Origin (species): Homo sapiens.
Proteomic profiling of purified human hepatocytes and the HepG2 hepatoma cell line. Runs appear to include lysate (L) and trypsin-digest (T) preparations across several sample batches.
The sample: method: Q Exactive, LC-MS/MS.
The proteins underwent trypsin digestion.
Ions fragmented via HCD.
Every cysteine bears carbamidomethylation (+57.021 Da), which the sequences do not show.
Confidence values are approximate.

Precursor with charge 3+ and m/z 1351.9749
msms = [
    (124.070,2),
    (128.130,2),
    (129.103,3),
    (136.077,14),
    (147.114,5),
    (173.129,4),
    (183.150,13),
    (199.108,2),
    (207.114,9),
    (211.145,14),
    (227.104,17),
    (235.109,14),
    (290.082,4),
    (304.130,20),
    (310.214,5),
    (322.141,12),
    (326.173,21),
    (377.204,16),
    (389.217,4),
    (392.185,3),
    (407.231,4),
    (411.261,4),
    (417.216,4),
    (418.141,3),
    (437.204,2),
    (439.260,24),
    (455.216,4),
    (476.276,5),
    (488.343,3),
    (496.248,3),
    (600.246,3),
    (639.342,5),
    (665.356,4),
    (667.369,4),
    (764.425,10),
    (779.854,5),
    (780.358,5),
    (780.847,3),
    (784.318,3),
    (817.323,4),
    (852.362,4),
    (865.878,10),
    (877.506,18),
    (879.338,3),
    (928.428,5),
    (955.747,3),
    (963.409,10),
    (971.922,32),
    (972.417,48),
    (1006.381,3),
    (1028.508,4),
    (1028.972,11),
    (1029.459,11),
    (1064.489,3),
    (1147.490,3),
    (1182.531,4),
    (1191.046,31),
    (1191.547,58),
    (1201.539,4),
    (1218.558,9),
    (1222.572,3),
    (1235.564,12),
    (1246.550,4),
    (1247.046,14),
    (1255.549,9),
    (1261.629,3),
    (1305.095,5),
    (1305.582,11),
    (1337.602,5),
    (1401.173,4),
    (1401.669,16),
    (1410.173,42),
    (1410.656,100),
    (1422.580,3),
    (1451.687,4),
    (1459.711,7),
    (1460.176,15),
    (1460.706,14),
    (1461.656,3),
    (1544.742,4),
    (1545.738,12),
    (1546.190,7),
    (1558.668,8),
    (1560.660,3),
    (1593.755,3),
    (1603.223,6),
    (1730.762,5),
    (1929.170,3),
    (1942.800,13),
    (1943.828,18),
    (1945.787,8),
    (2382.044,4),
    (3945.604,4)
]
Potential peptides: {"YASICQ[Deamidated]QNGLVPIVEPEVIPDGDHDLEHCQYVTEK": "40%", "YASICQQ[Deamidated]NGLVPIVEPEVIPDGDHDLEHCQYVTEK": "40%", "YASICQQN[Deamidated]GLVPIVEPEVIPDGDHDLEHCQYVTEK": "15%"}
From protein: Fructose-bisphosphate aldolase B (ALDOB, P05062)
Protein positions: 174-208
Taxon: Homo sapiens
Precursor neutral mass: 4052.903 Da
Annotated peaks under the best match: 129.103 [y1-H2O] | 136.077 [imm(Y)] | 147.114 [y1] | 207.114 [a2] | 235.109 [b2] | 304.130 [b3-H2O] | 310.214 [internal-LVP] | 322.141 [b3] | 326.173 [internal-VEP] | 377.204 [y3] | 417.216 [b4-H2O] | 418.141 [internal-CQ[Deamidated]Q] | 439.260 [internal-PIVE] | 455.216 [y7-H2O^2+] | 476.276 [y4] | 639.342 [y5] | 665.356 [internal-PIVEPE] | 779.854 [y12^2+] | 780.358 [y12^2+ iso1] | 852.362 [b7] | 865.878 [y14^2+] | 963.409 [y16-NH3^2+] | 971.922 [y16^2+] | 972.417 [y16^2+ iso1] | 1006.381 [b9-NH3] | 1064.489 [y8] | 1182.531 [y20-NH3^2+] | 1191.046 [y20^2+] | 1191.547 [y20^2+ iso1] | 1218.558 [b11-NH3] | 1235.564 [b11] | 1246.550 [y21-H2O^2+] | 1247.046 [y21-NH3^2+] | 1255.549 [y21^2+] | 1305.095 [y22^2+] | 1401.173 [y24-H2O^2+] | 1401.669 [y24-NH3^2+] | 1410.173 [y24^2+] | 1459.711 [y25^2+] | 1544.742 [y27^2+] | 1730.762 [y14] | 1942.800 [y16]